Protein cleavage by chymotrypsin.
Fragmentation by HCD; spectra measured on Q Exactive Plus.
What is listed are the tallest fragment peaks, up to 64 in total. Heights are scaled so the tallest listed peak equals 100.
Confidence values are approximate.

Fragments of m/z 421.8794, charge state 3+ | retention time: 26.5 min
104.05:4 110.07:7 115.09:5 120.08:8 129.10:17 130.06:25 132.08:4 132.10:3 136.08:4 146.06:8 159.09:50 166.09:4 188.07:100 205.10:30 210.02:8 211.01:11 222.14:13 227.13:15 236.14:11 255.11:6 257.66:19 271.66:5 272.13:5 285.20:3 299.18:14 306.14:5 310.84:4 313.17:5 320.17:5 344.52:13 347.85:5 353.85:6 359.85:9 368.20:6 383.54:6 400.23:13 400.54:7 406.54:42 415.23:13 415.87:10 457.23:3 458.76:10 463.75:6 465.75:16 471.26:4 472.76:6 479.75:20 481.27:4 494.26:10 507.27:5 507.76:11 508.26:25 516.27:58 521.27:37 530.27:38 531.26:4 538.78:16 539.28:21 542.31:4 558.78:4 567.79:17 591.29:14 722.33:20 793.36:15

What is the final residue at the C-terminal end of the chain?
That is tryptophan (W).

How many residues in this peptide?
Residues: 10.

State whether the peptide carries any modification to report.
None.

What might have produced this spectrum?
DRKAAMRETW
Estimated confidence: secure

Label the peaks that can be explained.
- Imm-M, 104.05
- Imm-W, 159.09
- y1+, 205.10
- b4-H2O++, 227.13
- b4++, 236.14
- b2-NH3+, 255.11
- b5++, 271.66
- b2+, 272.13
- y2+, 306.14
- y9+++, 383.54
- b3+, 400.23
- b7++, 415.23
- precursor-H2O+++, 415.87
- b4+, 471.26
- b8++, 479.75
- b9-H2O++, 521.27
- b9++, 530.27
- b5+, 542.31
- y4+, 591.29
- y5+, 722.33
- y6+, 793.36